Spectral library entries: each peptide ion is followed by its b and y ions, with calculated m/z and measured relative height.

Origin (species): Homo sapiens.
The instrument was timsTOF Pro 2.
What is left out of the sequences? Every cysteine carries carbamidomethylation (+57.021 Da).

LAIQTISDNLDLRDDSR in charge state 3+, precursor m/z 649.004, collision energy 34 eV
(262.151 519) y_2
(298.213 339) b_3
(377.178 289) y_3
(552.276 399) y_9 2+
(609.789 999) y_10 2+
(653.305 251) y_11 2+
(709.847 328) y_12 2+
(760.371 470) y_13 2+
(824.400 470) y_14 2+
(880.942 431) y_15 2+

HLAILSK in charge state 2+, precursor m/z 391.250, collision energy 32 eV
(234.145 719) y_2
(251.150 999) b_2
(322.187 559) b_3
(347.229 419) y_3
(435.271 516) b_4
(460.313 956) y_4
(531.350 97) y_5

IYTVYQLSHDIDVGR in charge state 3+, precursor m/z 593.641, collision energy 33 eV
(277.155 715) b_2
(331.209 430) y_3
(378.202 471) b_3
(406.206 853) y_7 2+
(506.265 723) y_9 2+
(559.320 601) y_5
(570.294 999) y_10 2+
(651.826 617) y_11 2+
(674.347 374) y_6
(701.360 536) y_12 2+
(751.884 439) y_13 2+
(811.406 975) y_7
(898.438 674) y_8
(1011.522 276) y_9
(1139.580 552) y_10
(1302.644 300) y_11
(1401.712 471) y_12

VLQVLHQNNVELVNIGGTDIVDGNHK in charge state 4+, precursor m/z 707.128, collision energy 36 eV
(455.236 144) y_4
(553.371 669) b_5
(556.770 542) y_11 2+
(637.846 999) b_11 2+
(719.868 500) y_14 2+
(897.442 237) y_8
(914.507 584) b_17 2+
(1046.574 491) b_9
(1055.512 483) y_10
(1112.533 76) y_11
(1339.660 533) y_13

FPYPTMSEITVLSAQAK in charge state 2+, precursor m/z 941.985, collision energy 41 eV
(218.150 999) y_2
(408.192 560) b_3
(504.278 524) y_5
(617.362 512) y_6
(817.478 682) y_8
(953.407 414) b_8
(1146.636 500) y_11

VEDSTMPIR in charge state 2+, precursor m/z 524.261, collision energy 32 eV
(229.118 207) b_2
(344.145 57) b_3
(385.256 999) y_3
(516.296 350) y_4
(617.344 121) y_5
(663.265 500) b_6
(704.376 344) y_6
(819.403 368) y_7
(948.445 339) y_8

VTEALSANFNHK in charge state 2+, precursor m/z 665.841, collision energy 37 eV
(659.326 670) y_5
(730.363 999) y_6
(817.395 576) y_7
(1001.516 740) y_9
(1130.559 811) y_10
(1231.607 282) y_11

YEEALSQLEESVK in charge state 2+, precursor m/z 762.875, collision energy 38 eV
(293.113 999) b_2
(422.156 764) b_3
(462.256 321) y_4
(493.193 330) b_4
(591.298 382) y_5
(606.277 321) b_5
(693.309 374) b_6
(704.383 634) y_6
(832.441 408) y_7
(919.473 556) y_8
(1032.557 660) y_9
(1103.594 235) y_10
(1232.637 669) y_11
(1361.679 695) y_12

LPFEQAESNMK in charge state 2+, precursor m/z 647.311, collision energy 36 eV
(358.213 889) b_3
(392.196 477) y_3
(479.228 660) y_4
(487.255 467) b_4
(608.271 724) y_5
(679.308 275) y_6
(686.351 641) b_6
(807.367 348) y_7
(936.409 697) y_8
(1083.478 999) y_9
(1180.530 101) y_10